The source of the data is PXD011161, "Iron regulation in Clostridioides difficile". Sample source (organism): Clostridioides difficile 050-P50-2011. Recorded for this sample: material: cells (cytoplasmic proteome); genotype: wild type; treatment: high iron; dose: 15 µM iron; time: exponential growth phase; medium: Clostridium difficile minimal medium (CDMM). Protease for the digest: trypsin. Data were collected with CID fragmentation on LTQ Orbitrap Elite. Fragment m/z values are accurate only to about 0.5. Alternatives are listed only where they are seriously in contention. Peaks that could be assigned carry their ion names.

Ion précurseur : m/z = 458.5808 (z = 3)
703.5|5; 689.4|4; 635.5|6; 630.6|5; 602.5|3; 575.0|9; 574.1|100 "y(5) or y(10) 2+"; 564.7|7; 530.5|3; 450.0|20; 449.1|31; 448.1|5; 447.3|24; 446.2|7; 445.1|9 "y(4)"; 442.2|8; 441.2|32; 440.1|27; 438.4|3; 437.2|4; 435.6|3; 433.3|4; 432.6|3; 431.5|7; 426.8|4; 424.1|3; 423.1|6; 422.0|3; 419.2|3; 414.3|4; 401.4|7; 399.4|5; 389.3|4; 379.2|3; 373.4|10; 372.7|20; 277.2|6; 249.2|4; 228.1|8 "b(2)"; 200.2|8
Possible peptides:
  NLSKEEVEANIK [very likely, 95%]
Molecular formula: C58H100N16O22
Precursor error: +0.6 ppm
Explained intensity: 27%
Cleavages seen: 2 of 11
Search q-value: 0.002
Source protein: Glutamate--tRNA ligase (gltX, Q18CD6)
Position in protein: 143-154
Order not fixed by the main ion series: N1-L2, S3-E8, A9-K12